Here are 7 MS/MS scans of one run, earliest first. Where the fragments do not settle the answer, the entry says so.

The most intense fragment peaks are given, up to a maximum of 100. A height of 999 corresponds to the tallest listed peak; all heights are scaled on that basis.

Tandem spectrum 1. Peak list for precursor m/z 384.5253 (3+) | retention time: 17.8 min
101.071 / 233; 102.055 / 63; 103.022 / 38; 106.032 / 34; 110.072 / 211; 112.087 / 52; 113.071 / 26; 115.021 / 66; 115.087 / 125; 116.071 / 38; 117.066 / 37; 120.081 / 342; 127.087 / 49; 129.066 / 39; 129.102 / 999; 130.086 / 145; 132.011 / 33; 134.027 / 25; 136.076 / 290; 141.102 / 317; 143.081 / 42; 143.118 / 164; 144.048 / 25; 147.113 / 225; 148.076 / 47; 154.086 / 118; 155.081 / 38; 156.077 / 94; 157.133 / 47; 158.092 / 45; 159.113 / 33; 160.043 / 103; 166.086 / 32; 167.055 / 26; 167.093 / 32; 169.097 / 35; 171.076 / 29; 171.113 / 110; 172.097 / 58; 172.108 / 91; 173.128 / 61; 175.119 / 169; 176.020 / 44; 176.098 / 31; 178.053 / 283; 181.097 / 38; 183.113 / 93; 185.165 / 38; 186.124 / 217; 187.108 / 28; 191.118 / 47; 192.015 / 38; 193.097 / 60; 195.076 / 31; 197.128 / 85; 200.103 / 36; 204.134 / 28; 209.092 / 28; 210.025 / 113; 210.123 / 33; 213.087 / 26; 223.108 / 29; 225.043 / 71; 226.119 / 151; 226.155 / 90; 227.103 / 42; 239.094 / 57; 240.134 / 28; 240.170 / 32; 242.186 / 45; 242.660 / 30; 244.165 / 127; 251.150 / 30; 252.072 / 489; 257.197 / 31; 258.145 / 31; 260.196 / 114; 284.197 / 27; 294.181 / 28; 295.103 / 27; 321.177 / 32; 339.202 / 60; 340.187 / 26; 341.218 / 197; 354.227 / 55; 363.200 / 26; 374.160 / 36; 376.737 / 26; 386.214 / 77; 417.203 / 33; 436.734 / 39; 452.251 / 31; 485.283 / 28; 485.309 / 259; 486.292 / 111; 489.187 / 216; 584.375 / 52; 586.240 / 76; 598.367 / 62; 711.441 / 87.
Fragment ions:
y1: 147.113
y2: 244.165
y3: 341.218
y3^2+: 171.113
b2: 374.160
b3: 489.187
b4: 586.240
y1-H2O: 129.102
y1-NH3: 130.086
y2-H2O: 226.155
y4-NH3: 452.251
imm(Q): 101.071
imm(R-NH3): 112.087
Peptide: [+57.0215]-RC[+57.0215]DPPQPPK
Posterior probability: 35%

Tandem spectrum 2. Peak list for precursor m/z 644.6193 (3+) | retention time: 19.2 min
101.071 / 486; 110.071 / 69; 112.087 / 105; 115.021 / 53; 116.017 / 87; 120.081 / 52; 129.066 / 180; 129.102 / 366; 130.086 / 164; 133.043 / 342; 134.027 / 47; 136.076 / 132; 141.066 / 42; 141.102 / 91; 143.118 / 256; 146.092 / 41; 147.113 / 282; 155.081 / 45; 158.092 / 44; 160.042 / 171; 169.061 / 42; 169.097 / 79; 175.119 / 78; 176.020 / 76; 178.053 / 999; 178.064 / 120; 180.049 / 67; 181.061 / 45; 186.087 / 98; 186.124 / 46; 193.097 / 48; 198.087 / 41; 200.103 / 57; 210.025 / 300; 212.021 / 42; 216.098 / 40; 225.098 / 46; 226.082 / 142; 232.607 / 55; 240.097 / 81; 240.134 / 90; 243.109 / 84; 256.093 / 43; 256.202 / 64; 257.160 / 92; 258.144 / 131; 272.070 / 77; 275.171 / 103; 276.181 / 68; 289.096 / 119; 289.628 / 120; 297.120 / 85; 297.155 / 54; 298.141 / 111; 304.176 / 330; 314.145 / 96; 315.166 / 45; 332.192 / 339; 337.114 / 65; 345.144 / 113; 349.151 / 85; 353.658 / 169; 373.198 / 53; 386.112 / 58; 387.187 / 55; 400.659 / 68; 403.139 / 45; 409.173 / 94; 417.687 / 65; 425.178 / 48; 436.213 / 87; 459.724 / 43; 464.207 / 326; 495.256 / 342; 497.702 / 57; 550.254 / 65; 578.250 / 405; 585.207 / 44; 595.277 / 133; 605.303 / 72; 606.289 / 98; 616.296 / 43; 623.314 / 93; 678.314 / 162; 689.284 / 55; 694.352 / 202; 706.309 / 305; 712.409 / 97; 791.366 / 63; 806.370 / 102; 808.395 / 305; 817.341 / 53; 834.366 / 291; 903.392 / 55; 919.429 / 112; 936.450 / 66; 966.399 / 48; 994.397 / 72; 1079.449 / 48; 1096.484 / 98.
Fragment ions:
y1: 147.113
y2: 275.171
y3: 332.192
y4: 495.256
y5: 623.314
y6: 694.352
y7: 808.395
y8: 936.450
y9: 1096.484
b2: 304.176
b3: 464.207
b3^2+: 232.607
b4: 578.250
b4^2+: 289.628
b5: 706.309
b5^2+: 353.658
b6: 834.366
b6^2+: 417.687
b7: 994.397
b7^2+: 497.702
y1-H2O: 129.102
y1-NH3: 130.086
y2-H2O: 257.160
y2-NH3: 258.144
y3-NH3: 315.166
y5-NH3: 606.289
y7-NH3: 791.366
y8-NH3: 919.429
y9-NH3: 1079.449
b5-NH3: 689.284
b5-NH3^2+: 345.144
b6-NH3: 817.341
b6-NH3^2+: 409.173
a2: 276.181
a3: 436.213
a4: 550.254
a5: 678.314
a6: 806.370
a7: 966.399
int. NA-CO: 158.092
int. NA: 186.087
int. AQ: 200.103
int. NQ: 243.109
int. QC[+57.0215]: 289.096
int. QNA: 314.145
int. QYG: 349.151
int. C[+57.0215]NQ: 403.139
imm(Q): 101.071
imm(R-NH3): 112.087
imm(F): 120.081
imm(C(cam)): 133.043
imm(Y): 136.076
Peptide: RFC[+57.0215]NQQC[+57.0215]QNAQYGQK picked at isotope +2
Posterior probability: 99%
Calculated mass: 1928.8370 Da | Bonds covered: 13 of 14

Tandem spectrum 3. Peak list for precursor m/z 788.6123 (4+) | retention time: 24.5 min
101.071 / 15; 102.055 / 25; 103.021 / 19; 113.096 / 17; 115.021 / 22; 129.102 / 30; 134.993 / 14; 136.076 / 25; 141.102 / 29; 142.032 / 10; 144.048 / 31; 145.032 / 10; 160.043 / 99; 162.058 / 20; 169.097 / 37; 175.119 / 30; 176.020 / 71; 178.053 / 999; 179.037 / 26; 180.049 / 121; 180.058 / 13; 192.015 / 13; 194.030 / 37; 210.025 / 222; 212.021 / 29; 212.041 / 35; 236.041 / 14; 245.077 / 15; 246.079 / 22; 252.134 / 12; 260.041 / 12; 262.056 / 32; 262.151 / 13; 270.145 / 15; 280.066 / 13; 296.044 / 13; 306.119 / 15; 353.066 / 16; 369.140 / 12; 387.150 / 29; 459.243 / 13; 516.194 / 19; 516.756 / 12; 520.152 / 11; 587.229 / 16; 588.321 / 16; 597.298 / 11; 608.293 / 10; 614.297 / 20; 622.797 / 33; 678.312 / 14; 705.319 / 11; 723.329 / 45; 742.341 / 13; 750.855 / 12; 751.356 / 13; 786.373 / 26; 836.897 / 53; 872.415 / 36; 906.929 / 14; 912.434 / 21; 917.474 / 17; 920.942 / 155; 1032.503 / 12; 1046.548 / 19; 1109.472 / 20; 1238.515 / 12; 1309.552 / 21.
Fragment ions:
y1: 175.119
y4: 588.321
y7: 917.474
y7^2+: 459.243
y8: 1032.503
y8^2+: 516.756
y10^2+: 622.797
y12^2+: 750.855
y13^2+: 786.373
y14^2+: 836.897
y15^2+: 872.415
y16^2+: 920.942
y16^3+: 614.297
b6: 723.329
b10: 1109.472
b11: 1238.515
b12: 1309.552
y11-NH3^2+: 678.312
y12-NH3^2+: 742.341
y16-NH3^2+: 912.434
b6-H2O: 705.319
int. PAT-H2O: 252.134
int. PAT: 270.145
int. PSSD: 387.150
int. PSSDE: 516.194
int. PSSDEA: 587.229
int. PATAQQ: 597.298
imm(Q): 101.071
imm(E): 102.055
imm(Y): 136.076
y12^2+ 13C: 751.356
Peptide: KYSQSEPSSDEAPATAQQPDDLTDEQRR picked at isotope +2
Posterior probability: 90%
Calculated mass: 3148.4181 Da | Bonds covered: 13 of 27

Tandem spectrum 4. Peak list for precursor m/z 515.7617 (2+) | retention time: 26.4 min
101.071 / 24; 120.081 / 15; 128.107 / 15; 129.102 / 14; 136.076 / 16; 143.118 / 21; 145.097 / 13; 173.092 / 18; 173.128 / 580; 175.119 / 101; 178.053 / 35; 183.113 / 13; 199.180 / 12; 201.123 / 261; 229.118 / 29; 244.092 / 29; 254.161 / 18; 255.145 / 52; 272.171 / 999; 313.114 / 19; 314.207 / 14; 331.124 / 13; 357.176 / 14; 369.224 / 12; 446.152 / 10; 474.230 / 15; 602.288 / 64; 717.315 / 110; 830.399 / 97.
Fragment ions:
y1: 175.119
y2: 272.171
y4: 474.230
y5: 602.288
y6: 717.315
y7: 830.399
b2: 201.123
b3: 314.207
y2-H2O: 254.161
y2-NH3: 255.145
b2-H2O: 183.113
a2: 173.128
int. LD: 229.118
int. DQ: 244.092
int. DQS-H2O: 313.114
int. DQS: 331.124
int. LDQ: 357.176
int. DQSD: 446.152
imm(Q): 101.071
Peptide: SLLDQSDPR
Posterior probability: 99%
Calculated mass: 1029.5091 Da | Error: -0.2 ppm | Bonds covered: 6 of 8

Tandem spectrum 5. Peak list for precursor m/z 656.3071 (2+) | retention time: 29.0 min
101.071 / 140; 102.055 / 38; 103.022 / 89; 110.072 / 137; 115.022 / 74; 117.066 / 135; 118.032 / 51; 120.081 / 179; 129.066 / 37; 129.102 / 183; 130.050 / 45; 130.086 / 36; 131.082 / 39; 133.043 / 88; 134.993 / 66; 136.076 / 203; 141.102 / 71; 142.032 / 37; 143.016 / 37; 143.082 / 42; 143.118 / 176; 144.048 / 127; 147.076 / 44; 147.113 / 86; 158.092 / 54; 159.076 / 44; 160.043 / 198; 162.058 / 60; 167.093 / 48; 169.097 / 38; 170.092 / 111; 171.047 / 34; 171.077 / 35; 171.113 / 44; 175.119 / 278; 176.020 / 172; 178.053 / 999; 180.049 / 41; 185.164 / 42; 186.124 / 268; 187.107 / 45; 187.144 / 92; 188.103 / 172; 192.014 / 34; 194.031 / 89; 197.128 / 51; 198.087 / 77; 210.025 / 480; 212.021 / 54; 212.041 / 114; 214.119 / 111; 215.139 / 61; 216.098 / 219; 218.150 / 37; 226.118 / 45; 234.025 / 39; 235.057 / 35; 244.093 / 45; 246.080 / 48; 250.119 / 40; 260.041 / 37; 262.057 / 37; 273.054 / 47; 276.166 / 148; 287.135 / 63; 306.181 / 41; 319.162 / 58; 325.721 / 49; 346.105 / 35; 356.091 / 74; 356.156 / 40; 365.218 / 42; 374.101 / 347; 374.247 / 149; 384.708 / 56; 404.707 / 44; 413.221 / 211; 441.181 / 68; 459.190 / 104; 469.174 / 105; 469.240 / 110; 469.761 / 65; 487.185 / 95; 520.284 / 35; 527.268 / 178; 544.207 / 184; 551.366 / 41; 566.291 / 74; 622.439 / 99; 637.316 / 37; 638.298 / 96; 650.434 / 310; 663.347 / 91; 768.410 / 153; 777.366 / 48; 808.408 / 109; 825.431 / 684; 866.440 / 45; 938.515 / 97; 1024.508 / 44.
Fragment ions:
y1: 175.119
y2: 276.166
y3: 413.221
y4: 527.268
y6: 768.410
y6^2+: 384.708
y7: 825.431
y8: 938.515
y8^2+: 469.761
y9^2+: 520.284
b2: 273.054
b3: 374.101
b4: 487.185
b5: 544.207
y1-NH3: 158.092
y5-H2O: 637.316
y5-NH3: 638.298
y5-H2O^2+: 319.162
y7-NH3: 808.408
y7-NH3^2+: 404.707
b3-H2O: 356.091
b4-H2O: 469.174
a3: 346.105
a4: 459.190
imm(Q): 101.071
imm(E): 102.055
imm(H): 110.072
Peptide: C[+39.9949]ETLGLQNHTR
Posterior probability: 75%

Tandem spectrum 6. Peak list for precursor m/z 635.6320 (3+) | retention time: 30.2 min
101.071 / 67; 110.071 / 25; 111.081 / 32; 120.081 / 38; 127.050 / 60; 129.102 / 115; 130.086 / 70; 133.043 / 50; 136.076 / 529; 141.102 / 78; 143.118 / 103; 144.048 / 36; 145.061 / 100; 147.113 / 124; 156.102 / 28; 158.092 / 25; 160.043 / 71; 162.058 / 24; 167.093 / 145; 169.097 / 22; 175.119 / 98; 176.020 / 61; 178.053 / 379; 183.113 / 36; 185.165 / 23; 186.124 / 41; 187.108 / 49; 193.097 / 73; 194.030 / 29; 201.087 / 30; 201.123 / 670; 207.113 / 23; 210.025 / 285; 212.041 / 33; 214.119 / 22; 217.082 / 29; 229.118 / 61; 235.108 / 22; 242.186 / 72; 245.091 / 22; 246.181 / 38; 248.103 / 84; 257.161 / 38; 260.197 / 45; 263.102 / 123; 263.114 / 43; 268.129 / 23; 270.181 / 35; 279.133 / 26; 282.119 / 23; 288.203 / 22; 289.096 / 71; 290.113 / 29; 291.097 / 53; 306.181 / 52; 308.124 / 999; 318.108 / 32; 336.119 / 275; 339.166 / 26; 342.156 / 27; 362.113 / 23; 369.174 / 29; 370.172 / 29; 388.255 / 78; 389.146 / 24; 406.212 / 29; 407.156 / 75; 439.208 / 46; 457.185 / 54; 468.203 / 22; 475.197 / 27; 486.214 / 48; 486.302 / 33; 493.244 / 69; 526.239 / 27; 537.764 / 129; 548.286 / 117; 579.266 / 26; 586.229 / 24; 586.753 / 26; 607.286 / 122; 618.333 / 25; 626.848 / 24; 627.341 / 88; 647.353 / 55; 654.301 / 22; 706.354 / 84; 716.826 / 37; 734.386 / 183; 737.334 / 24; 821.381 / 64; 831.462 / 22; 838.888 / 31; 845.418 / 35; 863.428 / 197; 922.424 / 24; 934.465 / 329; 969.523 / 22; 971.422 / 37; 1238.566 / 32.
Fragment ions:
y1: 147.113
y2: 246.181
y3: 406.212
y4: 493.244
y5: 607.286
y6: 706.354
y7: 821.381
y8: 922.424
y12: 1238.566
y13^2+: 716.826
y15^2+: 838.888
b2: 229.118
y1-H2O: 129.102
y1-NH3: 130.086
a2: 201.123
imm(H): 110.071
imm(F): 120.081
imm(C(cam)): 133.043
Peptide: DLPFH[+57.0215]SAGTTDVNSC[+57.0215]VK
Posterior probability: 75%

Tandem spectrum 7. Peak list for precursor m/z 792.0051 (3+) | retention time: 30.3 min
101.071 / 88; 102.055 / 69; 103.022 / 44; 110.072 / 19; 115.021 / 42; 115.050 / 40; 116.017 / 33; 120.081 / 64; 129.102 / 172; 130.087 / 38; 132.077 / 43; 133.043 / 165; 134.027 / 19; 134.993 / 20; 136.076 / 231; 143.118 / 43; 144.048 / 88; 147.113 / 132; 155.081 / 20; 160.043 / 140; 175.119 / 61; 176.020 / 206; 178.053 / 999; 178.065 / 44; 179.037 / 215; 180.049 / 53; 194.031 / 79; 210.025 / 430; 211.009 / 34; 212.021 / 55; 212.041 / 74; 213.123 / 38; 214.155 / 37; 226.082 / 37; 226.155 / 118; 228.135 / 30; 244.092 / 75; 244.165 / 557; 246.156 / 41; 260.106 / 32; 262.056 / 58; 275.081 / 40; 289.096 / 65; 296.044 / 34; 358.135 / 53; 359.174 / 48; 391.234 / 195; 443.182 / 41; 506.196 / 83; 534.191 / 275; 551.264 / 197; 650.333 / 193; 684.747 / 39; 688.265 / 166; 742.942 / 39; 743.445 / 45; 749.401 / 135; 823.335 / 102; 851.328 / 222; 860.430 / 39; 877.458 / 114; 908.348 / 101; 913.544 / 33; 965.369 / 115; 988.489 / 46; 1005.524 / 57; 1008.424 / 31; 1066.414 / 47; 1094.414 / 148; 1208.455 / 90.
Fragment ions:
y1: 147.113
y2: 244.165
y3: 391.234
y4: 551.264
y5: 650.333
y6: 749.401
y7: 877.458
y8: 1005.524
b4: 534.191
b6: 688.265
b7: 851.328
b8: 908.348
b9: 965.369
b10: 1094.414
b11: 1208.455
b12^2+: 684.747
y1-H2O: 129.102
y1-NH3: 130.087
y2-H2O: 226.155
y7-NH3: 860.430
y8-NH3: 988.489
a4: 506.196
a7: 823.335
a10: 1066.414
int. GG: 115.050
int. PG: 155.081
int. EN-H2O: 226.082
int. QV: 228.135
int. EN: 244.092
int. VC[+57.0215]: 260.106
int. NC[+57.0215]: 275.081
int. C[+57.0215]Q: 289.096
int. GGEN: 358.135
int. VVC[+57.0215]: 359.174
imm(Q): 101.071
imm(E): 102.055
imm(F): 120.081
imm(C(cam)): 133.043
imm(Y): 136.076
Peptide: RGC[+57.0215]C[+57.0215]PGYGGENC[+57.0215]QQVVC[+57.0215]FPK picked at isotope +1
Posterior probability: 99%
Calculated mass: 2371.9919 Da | Bonds covered: 15 of 19

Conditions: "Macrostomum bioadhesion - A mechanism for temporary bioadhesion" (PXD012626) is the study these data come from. The biological source of the sample is Macrostomum lignano. Sample details: strain: DV1; material: adhesive footprints. The protease used was trypsin. Acquisition: HCD on Q Exactive.